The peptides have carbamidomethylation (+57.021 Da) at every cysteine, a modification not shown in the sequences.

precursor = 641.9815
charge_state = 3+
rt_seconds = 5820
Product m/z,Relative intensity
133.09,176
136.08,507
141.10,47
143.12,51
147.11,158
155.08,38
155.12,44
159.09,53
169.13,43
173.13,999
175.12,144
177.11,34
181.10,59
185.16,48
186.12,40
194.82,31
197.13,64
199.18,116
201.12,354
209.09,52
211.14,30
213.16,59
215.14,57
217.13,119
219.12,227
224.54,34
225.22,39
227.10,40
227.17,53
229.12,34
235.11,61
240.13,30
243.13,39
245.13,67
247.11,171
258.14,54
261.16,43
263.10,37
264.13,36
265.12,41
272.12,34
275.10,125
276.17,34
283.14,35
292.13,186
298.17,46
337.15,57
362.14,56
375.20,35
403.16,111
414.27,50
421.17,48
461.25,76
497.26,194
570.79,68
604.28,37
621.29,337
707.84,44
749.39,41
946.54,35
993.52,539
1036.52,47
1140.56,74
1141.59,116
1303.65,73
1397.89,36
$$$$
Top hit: SLEYQYFPFKPEGYR [high, 99%]
Theoretical neutral mass: 1922.9203 Da
Mass error: +1.2 ppm
Explained intensity: 61%
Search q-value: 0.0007
Neutral mass: 1922.923 Da
Marked peaks: 173.13 [a2], 993.52 [y8], 136.08 [imm(Y)], 201.12 [b2], 621.29 [b5], 497.26 [y8++], 292.13 [internal YQ], 175.12 [y1], 217.13 [internal FP-CO], 403.16 [internal EYQ-H2O], 1140.56 [y9], 1303.65 [b10], 570.79 [y9++], 245.13 [internal FP], 215.14 [internal LE-CO], 209.09 [internal PE-H2O], 421.17 [internal EYQ], 707.84 [y11-NH3++], 749.39 [y6], 227.10 [internal PE], 243.13 [internal LE], 264.13 [internal YQ-CO], 375.20 [y6++], 276.17 [internal FK]

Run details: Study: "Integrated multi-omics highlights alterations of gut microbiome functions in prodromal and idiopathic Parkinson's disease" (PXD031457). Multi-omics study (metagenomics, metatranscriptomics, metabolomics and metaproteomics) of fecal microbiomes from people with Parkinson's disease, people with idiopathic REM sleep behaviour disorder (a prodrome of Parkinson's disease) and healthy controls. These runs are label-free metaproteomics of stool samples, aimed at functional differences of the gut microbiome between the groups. Fecal proteins reduced (DTT), alkylated (iodoacetamide), SP3 bead clean-up, trypsin digestion, two peptide elution fractions; nanoLC on Acclaim PepMap C18 coupled via TriVersa NanoMate to Q Exactive HF, full MS 350-1550 m/z at 120,000 resolution, label-free. Conditions of this sample: organism: human gut metagenome; material: feces. Digestion enzyme: trypsin. Run on Q Exactive HF.